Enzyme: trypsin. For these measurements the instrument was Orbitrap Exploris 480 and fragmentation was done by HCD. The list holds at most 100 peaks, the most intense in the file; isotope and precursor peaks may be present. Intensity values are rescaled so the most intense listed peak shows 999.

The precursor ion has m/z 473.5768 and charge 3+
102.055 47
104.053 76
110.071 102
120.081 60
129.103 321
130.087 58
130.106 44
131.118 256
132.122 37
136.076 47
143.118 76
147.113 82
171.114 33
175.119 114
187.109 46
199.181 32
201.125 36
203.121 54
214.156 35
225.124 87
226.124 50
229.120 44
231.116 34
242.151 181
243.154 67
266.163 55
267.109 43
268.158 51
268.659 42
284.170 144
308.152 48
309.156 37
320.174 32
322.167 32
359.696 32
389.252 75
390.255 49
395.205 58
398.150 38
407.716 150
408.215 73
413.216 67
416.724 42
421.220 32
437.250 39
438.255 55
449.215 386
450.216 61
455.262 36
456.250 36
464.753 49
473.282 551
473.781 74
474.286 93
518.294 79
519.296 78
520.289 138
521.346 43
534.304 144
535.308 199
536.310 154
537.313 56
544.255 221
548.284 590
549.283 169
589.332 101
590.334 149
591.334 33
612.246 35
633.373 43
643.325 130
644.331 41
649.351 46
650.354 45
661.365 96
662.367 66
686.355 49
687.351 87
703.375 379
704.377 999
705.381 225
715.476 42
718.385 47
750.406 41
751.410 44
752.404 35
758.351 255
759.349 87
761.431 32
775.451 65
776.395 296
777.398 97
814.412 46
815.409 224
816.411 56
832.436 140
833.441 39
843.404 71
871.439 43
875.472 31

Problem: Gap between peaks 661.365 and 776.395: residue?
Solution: The interval measures 115.030 and matches aspartate (D), residue mass 115.027.

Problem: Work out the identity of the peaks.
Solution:
E immonium 102.055
M immonium 104.053
H immonium 110.071
y1-H2O 129.103
y1-NH3 130.087
y1-H2O isotope 130.106
Y immonium 136.076
y1 147.113
y2-H2O 266.163
y2 284.170
b2 320.174
y5++ 322.167
y3-H2O 395.205
int MEH 398.150
y3 413.216
a3 421.220
b3 449.215
b3 isotope 450.216
a4 520.289
y4 544.255
b4 548.284
b4 isotope 549.283
a5 633.373
y5 643.325
y5 isotope 644.331
b5 661.365
b5 isotope 662.367
y6 758.351
y6 isotope 759.349
b6 776.395
b6 isotope 777.398
y7 871.439
b7 875.472

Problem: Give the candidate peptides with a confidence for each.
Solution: RYEVLDVMEHK (0.99)

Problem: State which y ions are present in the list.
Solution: y1, y2, y3, y4, y5, y6 and y7.